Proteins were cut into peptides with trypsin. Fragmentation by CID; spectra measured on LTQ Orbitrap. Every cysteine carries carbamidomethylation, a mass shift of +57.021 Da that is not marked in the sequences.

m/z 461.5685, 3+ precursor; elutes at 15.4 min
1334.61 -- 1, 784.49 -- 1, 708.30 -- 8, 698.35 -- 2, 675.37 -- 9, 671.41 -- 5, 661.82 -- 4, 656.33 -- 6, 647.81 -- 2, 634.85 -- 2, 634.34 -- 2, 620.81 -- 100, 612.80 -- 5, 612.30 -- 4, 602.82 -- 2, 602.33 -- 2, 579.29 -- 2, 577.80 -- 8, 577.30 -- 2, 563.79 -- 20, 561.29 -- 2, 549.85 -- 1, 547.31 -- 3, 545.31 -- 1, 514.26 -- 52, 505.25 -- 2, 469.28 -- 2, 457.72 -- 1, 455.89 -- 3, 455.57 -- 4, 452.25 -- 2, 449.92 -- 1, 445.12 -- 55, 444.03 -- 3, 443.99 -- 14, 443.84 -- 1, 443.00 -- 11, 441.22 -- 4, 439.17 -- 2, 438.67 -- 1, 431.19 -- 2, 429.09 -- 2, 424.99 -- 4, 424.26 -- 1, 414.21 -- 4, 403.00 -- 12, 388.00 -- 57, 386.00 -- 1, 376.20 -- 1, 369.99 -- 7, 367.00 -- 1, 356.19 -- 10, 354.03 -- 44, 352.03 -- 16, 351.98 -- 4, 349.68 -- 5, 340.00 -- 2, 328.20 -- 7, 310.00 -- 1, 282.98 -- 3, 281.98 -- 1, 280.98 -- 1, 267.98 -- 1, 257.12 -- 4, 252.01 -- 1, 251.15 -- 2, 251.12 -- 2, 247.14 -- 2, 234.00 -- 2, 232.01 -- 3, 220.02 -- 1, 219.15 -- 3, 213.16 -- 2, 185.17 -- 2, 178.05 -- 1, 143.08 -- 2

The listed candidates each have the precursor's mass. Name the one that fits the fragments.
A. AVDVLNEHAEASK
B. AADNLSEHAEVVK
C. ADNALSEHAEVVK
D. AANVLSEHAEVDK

AANVLSEHAEVDK, labeled D. b and y ions matched to peaks: 2 for A, 3 for B, 1 for C and 12 for D.

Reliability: 99%
Fragment annotation:
- b2, 143.08
- b3, 257.12
- a4, 328.20
- y6²⁺, 349.68
- b4, 356.19
- y10³⁺, 376.20
- y11³⁺, 414.21
- b5-NH3, 452.25
- precursor-H2O³⁺, 455.57
- precursor-NH3³⁺, 455.89
- y8²⁺, 457.72
- b5, 469.28
- y9-H2O²⁺, 505.25
- y9²⁺, 514.26
- y5, 561.29
- y10²⁺, 563.79
- y11-NH3²⁺, 612.30
- y11-NH3²⁺ M+1, 612.80
- y11²⁺, 620.81
- y12-NH3²⁺, 647.81
- y12²⁺, 656.33
- y6, 698.35